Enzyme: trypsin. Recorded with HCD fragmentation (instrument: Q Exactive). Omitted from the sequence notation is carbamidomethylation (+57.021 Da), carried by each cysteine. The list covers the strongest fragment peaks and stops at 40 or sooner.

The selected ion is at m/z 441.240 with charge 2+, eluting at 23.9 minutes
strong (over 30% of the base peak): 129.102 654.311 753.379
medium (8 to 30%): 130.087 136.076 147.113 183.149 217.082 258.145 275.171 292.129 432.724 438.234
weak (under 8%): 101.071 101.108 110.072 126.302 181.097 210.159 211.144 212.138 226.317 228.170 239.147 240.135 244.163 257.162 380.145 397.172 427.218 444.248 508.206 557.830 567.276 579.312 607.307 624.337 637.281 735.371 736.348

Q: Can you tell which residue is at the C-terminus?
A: K = lysine.

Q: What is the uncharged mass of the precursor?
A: Neutral mass = 2 × (m/z − 1.00728) = 880.465 Da.

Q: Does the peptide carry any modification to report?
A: Modifications to report: none.

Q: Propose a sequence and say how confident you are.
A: KVSEYQK
Conf.: 0.99
Other candidates: none in contention

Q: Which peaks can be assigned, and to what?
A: immonium Q at 101.071, a1 at 101.108, y1-18 at 129.102, y1-17 at 130.087, immonium Y at 136.076, y1 at 147.113, b2-18 at 210.159, b2-17 at 211.144, int SE at 217.082, b2 at 228.170, y2-18 at 257.162, y2-17 at 258.145, y2 at 275.171, int YQ at 292.129, int SEY at 380.145, b4-17 at 427.218, prec-17(2+) at 432.724, y3 at 438.234, b4 at 444.248, int SEYQ at 508.206, y4 at 567.276, a5 at 579.312, b5 at 607.307, y5-17 at 637.281, y5 at 654.311, b6 at 735.371, y6-17 at 736.348, y6 at 753.379

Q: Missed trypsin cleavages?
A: Total missed: 1 (after K1).

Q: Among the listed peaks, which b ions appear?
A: b2, b4, b5 and b6.